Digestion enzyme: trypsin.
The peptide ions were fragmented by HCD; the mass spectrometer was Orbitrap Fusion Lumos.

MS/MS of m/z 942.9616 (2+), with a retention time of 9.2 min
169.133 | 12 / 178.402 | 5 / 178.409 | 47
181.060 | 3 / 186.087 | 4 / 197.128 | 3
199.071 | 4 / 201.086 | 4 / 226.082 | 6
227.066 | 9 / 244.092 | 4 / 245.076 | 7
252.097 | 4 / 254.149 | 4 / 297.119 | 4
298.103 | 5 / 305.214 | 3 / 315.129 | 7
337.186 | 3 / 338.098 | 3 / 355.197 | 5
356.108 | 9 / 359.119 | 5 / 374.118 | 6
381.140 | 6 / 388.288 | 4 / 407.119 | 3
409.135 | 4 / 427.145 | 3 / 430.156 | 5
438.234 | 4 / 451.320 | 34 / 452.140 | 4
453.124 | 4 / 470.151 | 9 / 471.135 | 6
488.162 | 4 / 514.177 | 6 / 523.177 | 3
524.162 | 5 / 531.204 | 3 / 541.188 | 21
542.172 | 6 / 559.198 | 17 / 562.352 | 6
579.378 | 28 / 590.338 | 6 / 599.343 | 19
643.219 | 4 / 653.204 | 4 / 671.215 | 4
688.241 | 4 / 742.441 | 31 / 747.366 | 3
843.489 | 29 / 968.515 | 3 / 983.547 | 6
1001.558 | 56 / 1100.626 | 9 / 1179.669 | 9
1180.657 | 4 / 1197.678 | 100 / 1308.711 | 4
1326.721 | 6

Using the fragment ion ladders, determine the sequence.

In neutral form, the 2+ precursor at m/z 942.9616 has a mass of 1883.909 Da.

y ladder as read from the C-terminus, with water plus a proton (19.018) as the base:
y1 451.320: +432.302 = K(+304.21)
y2 579.378: +128.058 = Q
y3 742.441: +163.063 = Y
y4 843.489: +101.048 = T
y6 1001.558: +158.069 = possibly A + S, or G + T
y7 1100.626: +99.068 = V
y8 1197.678: +97.052 = P
y9 1326.721: +129.043 = E
Spacing between the final y ion and MH+: 558.19 = a stretch of undetermined residues

b series, read from the N-terminus, starting from a proton (1.007):
b2 245.076: +244.069 = possibly D + E, or M(+15.99) + P
b3 374.118: +129.042 = E
b4 488.162: +114.044 = N
b5 559.198: +71.036 = A
b6 688.241: +129.043 = E

From these steps alone: {244.069}ENAEPV{158.069}TYQK[TMTpro].

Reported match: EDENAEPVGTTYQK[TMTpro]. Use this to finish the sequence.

- ED: calculated 244.070, observed 244.069
- GT: calculated 158.069, observed 158.069
The whole peptide comes to 1883.907 Da, against 1883.909 measured.

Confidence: 99%
Ions assigned:
451.320  y1
579.378  y2
742.441  y3
843.489  y4
1001.558  y6
1100.626  y7
1197.678  y8
599.343  y8^2
1326.721  y9
245.076  b2
374.118  b3
488.162  b4
559.198  b5
688.241  b6
562.352  y2-NH3
983.547  y6-H2O
1179.669  y8-H2O
1180.657  y8-NH3
590.338  y8-H2O^2
1308.711  y9-H2O
227.066  b2-H2O
356.108  b3-H2O
470.151  b4-H2O
471.135  b4-NH3
541.188  b5-H2O
542.172  b5-NH3
671.215  b6-NH3
531.204  a5
169.133  PV-CO internal
186.087  NA internal
197.128  PV internal
201.086  AE internal
226.082  EN-H2O internal
244.092  EN internal
254.149  PVG internal
297.119  ENA-H2O internal
315.129  ENA internal
355.197  PVGT internal
359.119  DEN internal
430.156  DENA internal
305.214  tag ion